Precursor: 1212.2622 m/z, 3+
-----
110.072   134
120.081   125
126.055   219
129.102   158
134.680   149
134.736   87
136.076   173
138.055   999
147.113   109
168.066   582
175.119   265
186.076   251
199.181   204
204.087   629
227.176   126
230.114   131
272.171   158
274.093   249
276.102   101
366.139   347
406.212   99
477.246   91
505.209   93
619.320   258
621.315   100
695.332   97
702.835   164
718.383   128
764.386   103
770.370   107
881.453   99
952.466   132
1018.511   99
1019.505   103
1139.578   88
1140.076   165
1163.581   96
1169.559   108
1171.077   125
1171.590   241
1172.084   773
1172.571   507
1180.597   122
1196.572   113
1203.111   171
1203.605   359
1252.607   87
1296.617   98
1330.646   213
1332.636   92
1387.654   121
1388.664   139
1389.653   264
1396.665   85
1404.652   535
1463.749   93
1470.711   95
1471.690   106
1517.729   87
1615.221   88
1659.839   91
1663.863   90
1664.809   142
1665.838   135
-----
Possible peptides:
  LITQM(ox)QLSLAESEASLGNTNIP(ox)ASDHYVGPNGFK (confidence 35%)
Ions assigned:
* 110.07 = imm(H)
* 120.08 = imm(F)
* 129.10 = y1-H2O+
* 136.08 = imm(Y)
* 147.11 = y1+
* 199.18 = a2+
* 227.18 = b2+
* 505.21 = int(TQM(ox)Q)
* 619.32 = y6+
* 702.84 = y13++
* 718.38 = y7+
* 881.45 = y8+
* 952.47 = y18++
* 1018.51 = y9+
* 1387.65 = y13-NH3+
* 1388.66 = y13-NH3+ M+1
* 1404.65 = y13+
* 1517.73 = y14+

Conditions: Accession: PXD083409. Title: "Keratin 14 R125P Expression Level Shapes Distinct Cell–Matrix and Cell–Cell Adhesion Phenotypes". Sample organism: Homo sapiens. The study asks how the expression level of the dominant keratin 14 R125P mutation, which causes epidermolysis bullosa simplex, reshapes the adhesome and matrisome. Integrin adhesion complexes were isolated from isogenic human keratinocyte lines expressing defined ratios of wild-type and mutant K14 and quantified by label-free spectral-count proteomics. Recorded for this sample: material: integrin adhesion complexes from keratinocytes; time: 72 h culture; extract: DTBP-crosslinked integrin adhesion complex isolation, in-gel trypsin digestion. Protein cleavage by trypsin. The instrument in this experiment was Q Exactive HF.